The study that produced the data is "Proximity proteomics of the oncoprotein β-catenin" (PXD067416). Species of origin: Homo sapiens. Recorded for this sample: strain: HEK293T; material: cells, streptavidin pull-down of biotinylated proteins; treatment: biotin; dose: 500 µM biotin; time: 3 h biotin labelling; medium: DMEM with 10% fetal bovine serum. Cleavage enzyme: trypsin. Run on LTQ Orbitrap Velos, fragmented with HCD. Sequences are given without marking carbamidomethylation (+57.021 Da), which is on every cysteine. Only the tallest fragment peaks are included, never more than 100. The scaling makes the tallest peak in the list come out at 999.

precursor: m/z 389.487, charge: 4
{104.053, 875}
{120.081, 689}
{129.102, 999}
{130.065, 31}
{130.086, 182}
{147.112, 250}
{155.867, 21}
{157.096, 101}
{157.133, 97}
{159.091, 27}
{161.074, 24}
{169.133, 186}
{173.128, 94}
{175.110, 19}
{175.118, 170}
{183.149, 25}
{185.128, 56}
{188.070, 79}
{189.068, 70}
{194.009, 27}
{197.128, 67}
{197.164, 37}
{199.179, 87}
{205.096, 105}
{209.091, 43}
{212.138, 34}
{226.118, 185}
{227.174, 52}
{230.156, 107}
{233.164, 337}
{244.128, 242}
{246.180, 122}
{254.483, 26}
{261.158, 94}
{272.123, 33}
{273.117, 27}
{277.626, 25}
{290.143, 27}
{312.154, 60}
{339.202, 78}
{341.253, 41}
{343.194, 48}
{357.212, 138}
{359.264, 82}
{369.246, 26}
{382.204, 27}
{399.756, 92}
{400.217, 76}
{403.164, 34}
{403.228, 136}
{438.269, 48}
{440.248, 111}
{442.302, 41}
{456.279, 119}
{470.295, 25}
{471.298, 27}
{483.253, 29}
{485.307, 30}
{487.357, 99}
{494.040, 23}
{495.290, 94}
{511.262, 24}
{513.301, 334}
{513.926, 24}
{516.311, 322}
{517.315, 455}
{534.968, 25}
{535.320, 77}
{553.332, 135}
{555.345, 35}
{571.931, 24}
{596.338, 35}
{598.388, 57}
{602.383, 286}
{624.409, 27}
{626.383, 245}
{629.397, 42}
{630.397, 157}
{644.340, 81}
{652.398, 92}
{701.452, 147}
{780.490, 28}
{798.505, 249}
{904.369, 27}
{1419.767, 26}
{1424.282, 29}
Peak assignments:
| m/z | ion |
|---|---|
| 147.11 | y1 |
| 246.18 | y2 |
| 359.26 | y3 |
| 487.36 | y4 |
| 602.38 | y5 |
| 701.45 | y6 |
| 798.51 | y7 |
| 399.76 | y7(2+) |
| 189.07 | b2 |
| 403.16 | b4 |
| 644.34 | b6 |
| 129.10 | y1-H2O |
| 130.09 | y1-NH3 |
| 341.25 | y3-H2O |
| 780.49 | y7-H2O |
| 161.07 | a2 |
| 272.12 | internal GVD |
| 312.15 | internal PVD |
| 343.19 | internal VDK |
| 357.21 | internal DKI |
| 400.22 | internal GVDK |
| 440.25 | internal PVDK |
| 456.28 | internal VDKI |
| 470.30 | internal DKII |
| 553.33 | internal PVDKL |
| 652.40 | internal PVDKLV |
| 104.05 | imm. M |
Candidate peptides:
1. MGVDKIIPVDKLVK, 99%
Modified residues: none
Molecular formula: C71H127N17O19S
Matched intensity: 44%
Cleavages seen: 10 of 13
Source protein: Microtubule-associated protein RP/EB family member 1 (MAPRE1, Q15691)
Position in protein: 85-98
Protein's organism: Homo sapiens
Precursor neutral mass: 1553.919 Da